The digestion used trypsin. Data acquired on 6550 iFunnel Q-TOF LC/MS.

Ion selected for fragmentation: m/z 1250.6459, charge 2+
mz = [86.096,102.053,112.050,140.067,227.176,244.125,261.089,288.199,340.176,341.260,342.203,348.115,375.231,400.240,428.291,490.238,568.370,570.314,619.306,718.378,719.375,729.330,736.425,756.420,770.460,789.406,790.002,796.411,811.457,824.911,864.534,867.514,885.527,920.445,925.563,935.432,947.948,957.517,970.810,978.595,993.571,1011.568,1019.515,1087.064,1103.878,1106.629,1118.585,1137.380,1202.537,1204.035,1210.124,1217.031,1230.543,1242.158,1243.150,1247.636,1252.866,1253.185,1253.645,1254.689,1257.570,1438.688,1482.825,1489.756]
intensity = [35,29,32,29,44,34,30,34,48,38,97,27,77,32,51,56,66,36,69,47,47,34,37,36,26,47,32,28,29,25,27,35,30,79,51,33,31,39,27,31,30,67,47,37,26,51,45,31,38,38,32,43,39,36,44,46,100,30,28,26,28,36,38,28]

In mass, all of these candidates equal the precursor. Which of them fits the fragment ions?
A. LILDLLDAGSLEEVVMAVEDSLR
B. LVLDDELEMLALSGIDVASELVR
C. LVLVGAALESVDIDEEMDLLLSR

Candidate A.

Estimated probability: 0.90
Peak assignments:
mz,ion
86.10,imm L/I
227.18,b2
288.20,y2
342.20,internal-ILD
375.23,y3
568.37,b5
619.31,y5
718.38,y6
789.41,y7
867.51,b8
920.45,y8
993.57,b10-H2O
1011.57,b10
1019.52,y9
1106.63,b11-H2O
1118.59,y10
1242.16,precursor-NH3²⁺
1247.64,y11
1489.76,y13